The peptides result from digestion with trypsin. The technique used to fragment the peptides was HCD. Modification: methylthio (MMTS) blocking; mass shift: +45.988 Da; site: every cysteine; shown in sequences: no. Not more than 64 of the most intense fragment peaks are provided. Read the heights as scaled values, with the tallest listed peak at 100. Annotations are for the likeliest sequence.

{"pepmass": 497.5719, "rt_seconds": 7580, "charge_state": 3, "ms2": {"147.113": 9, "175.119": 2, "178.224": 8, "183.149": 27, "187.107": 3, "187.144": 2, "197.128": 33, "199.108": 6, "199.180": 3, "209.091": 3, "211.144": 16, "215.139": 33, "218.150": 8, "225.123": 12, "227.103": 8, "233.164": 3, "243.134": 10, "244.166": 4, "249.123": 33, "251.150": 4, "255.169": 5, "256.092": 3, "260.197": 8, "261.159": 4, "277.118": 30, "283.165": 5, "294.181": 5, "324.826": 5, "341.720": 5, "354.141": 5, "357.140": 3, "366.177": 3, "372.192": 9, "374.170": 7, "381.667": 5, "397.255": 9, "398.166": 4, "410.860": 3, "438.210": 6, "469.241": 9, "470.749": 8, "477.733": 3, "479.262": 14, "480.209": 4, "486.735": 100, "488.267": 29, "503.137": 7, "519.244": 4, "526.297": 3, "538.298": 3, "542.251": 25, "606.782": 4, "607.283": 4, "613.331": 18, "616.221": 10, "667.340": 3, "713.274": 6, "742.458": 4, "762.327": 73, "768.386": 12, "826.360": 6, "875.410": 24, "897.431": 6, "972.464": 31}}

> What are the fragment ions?
y1 at 147.113 | int(PL-CO) at 183.149 | int(EP-CO) at 199.108 | int(EP-H2O) at 209.091 | int(PL) at 211.144 | a2 at 215.139 | b2-H2O at 225.123 | int(EP) at 227.103 | int(LF-CO) at 233.164 | b2 at 243.134 | int(FE-CO) at 249.123 | int(HL) at 251.150 | y2 at 260.197 | int(LF) at 261.159 | int(FE) at 277.118 | int(SEH) at 354.141 | b3-H2O at 372.192 | int(FEP) at 374.170 | y6^2 at 381.667 | y3 at 397.255 | y7^2 at 438.210 | y8-H2O^2 at 477.733 | y8^2 at 486.735 | int(CSEH) at 503.137 | b4 at 519.244 | y4 at 526.297 | y9-H2O^2 at 542.251 | y5 at 613.331 | int(PLCSEH) at 713.274 | y6 at 762.327 | y7 at 875.410 | y8 at 972.464

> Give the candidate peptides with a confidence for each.
ELFEPLCSEHLK
Certainty: 99%
Also possible: -

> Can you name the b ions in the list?
b2 and b4.

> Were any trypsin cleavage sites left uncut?
None.